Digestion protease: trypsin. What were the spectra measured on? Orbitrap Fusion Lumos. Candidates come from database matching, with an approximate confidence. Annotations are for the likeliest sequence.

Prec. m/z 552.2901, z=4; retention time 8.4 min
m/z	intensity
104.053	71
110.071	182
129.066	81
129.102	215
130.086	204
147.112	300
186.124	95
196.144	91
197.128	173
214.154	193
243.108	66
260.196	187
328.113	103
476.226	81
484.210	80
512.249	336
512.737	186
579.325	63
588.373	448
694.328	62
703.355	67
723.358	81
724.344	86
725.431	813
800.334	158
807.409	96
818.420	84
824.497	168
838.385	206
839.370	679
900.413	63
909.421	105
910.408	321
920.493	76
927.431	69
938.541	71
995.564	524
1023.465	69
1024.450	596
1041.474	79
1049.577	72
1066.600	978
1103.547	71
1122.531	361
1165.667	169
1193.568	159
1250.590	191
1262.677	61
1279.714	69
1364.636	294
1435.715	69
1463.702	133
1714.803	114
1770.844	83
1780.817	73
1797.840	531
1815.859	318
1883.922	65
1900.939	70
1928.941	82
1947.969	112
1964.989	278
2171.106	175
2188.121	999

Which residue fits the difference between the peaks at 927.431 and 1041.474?
The two peaks differ by 114.043; this matches asparagine (N), residue mass 114.043.

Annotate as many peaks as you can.
y1 +K at 147.112, y2 +L at 260.196, y6 at 588.373, y7 +H at 725.431, y8 +V at 824.497, y9 +N at 938.541, y10 +G at 995.564, y11 +A at 1066.600, y12 +V at 1165.667, y13 +N at 1279.714, y19 at 1964.989, b8 at 927.431, b9 +N at 1041.474, y1-H2O at 129.102, y1-NH3 at 130.086, y11-NH3 at 1049.577, y13-NH3 at 1262.677, y19-NH3 at 1947.969, b6-H2O at 723.358, b6-NH3 at 724.344, b7-H2O at 838.385, b7-NH3 at 839.370, b8-H2O at 909.421, b8-NH3 at 910.408, b9-H2O at 1023.465, b9-NH3 at 1024.450, b10-H2O at 1122.531, b11-H2O at 1193.568, b12-H2O at 1250.590, b13-H2O at 1364.636, b14-H2O at 1463.702, b17-H2O at 1714.803, b18-H2O at 1815.859, b19-H2O at 1928.941, a2 at 214.154, int(AG) at 129.066, int(AGN) at 243.108, int(PDD) at 328.113, immonium M at 104.053, immonium H at 110.071

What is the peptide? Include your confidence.
QIMRPDDANVAGNVHGGTILK
Confidence: 99%

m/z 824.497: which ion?
That peak, m/z 824.497, is y8: the last 8 residues (VHGGTILK), charge 1+.

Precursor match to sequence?
Since the calculated m/z is 552.2904, the error works out to -0.5 ppm.

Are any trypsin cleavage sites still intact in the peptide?
No.

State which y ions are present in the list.
y1, y2, y6, y7, y8, y9, y10, y11, y12, y13 and y19.